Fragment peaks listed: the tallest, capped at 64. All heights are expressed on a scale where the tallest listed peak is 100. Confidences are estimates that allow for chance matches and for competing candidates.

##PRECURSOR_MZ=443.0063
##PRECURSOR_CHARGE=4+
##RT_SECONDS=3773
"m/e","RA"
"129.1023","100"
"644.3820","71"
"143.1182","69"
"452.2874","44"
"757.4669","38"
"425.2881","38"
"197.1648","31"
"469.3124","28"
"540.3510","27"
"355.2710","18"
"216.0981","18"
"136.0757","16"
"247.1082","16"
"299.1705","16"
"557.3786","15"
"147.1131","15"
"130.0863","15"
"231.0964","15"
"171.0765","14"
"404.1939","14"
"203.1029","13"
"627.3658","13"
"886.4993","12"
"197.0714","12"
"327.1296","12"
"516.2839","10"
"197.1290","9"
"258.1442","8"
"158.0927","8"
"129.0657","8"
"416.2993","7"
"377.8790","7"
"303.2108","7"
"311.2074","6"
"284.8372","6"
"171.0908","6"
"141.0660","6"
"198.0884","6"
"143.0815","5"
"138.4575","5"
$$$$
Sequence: KIINAQNTEINNLRK, probability 0.99
PTMs: none
Backbone bonds with an ion: 9 of 14
Protein match: Tat pathway signal sequence domain protein (AA973_02775, A0A1A9H8K6)
Stretches of unproven order: K1-I3, Q6-T8
Peaks accounted for: y1 +K at 147.1131, y2 +R at 303.2108, y3 +L at 416.2993, y5 +NN at 644.3820, y6 +I at 757.4669, y7 +E at 886.4993, b3 +KII at 355.2710, b4 +N at 469.3124, b5 +A at 540.3510, y1-H2O at 129.1023, y1-NH3 at 130.0863, y5-NH3 at 627.3658, b4-NH3 at 452.2874, INA internal at 299.1705

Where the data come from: The study profiles the whole proteomes of 7 Helicobacter pylori strains by LC-MS/MS. It searches the data against a non-redundant tryptic peptide database built from 52 sequenced H. pylori genomes, so that strains without a sequenced genome can also be analysed. Strains are clustered by proteome profile and compared with genome-based clustering, and phosphorylation sites are identified. Recorded for this sample: organism: Helicobacter pylori. Peptides were generated by digestion with trypsin.